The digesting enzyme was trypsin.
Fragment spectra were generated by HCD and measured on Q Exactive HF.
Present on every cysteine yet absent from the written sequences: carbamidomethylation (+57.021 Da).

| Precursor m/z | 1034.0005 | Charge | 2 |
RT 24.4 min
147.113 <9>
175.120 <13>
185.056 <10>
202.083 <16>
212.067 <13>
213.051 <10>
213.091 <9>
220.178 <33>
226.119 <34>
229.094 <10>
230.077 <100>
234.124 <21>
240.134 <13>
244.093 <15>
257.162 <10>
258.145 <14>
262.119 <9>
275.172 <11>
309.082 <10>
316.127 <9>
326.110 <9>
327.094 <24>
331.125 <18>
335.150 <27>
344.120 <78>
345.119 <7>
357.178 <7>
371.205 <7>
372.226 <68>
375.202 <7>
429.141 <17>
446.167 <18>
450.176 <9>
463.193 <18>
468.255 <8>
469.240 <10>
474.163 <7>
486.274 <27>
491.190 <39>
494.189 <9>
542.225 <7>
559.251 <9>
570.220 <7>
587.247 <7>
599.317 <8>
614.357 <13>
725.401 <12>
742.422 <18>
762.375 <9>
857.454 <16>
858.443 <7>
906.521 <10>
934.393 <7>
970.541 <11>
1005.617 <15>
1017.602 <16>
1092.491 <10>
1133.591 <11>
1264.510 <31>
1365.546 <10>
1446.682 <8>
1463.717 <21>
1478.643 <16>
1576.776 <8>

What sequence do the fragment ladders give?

Precursor m/z = 1034.0005, charge = 2+, neutral mass = 2065.986 Da.

y-ion series, C-terminus onward, starting at 19.018 (water plus a proton):
y1 147.113: +128.095 = K
y2 275.172: +128.059 = Q
y3 372.226: +97.054 = P
y4 486.274: +114.048 = N
y5 614.357: +128.083 = K
y6 742.422: +128.065 = Q
y7 857.454: +115.032 = D
y8 970.541: +113.087 = L/I
y9 1133.591: +163.050 = Y
y(n) 1463.717: +330.126 = residues not identified by this step
MH+ - last y ion: 603.28 = residues not identified by this step

b series, read from the N-terminus, beginning at a proton (1.007):
b2 230.077: +229.070 = a gap consistent with D + N
b3 344.120: +114.043 = N
b4 491.190: +147.070 = F
b(n) 934.393: +443.203 = residues not identified by this step

Across the two ladders, b 491.190 to the complement of y 1463.717: 113.09 = L/I

These steps get as far as <gap 229.070>NFL<gap 330.126>YLDQKNPQK, leaving the gaps open. L = Leu or Ile.

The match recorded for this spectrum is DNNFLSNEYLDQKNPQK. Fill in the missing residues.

229.070 = DN (calculated 229.070)
330.126 = SNE (calculated 330.118)
Its calculated mass is 2065.970 Da, and the precursor gives 2065.986.

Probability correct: 0.99
Interpreted peaks: y1 at 147.11 | y2 at 275.17 | y3 at 372.23 | y4 at 486.27 | y5 at 614.36 | y6 at 742.42 | y7 at 857.45 | y8 at 970.54 | y9 at 1133.59 | y12 at 1463.72 | b2 at 230.08 | b3 at 344.12 | b4 at 491.19 | b8 at 934.39 | y2-18 at 257.16 | y2-17 at 258.15 | y4-18 at 468.26 | y4-17 at 469.24 | y6-17 at 725.40 | y12-17 at 1446.68 | b2-18 at 212.07 | b2-17 at 213.05 | b3-18 at 326.11 | b3-17 at 327.09 | b4-17 at 474.16 | b5-17 at 587.25 | a2 at 202.08 | a3 at 316.13 | a4 at 463.19 | int(PQ) at 226.12 | int(NN) at 229.09 | int(NF-28) at 234.12 | int(NE) at 244.09 | int(NF) at 262.12 | int(SNE) at 331.13 | int(LDQ) at 357.18 | int(QKN) at 371.21 | int(NFL) at 375.20 | int(SNEY) at 494.19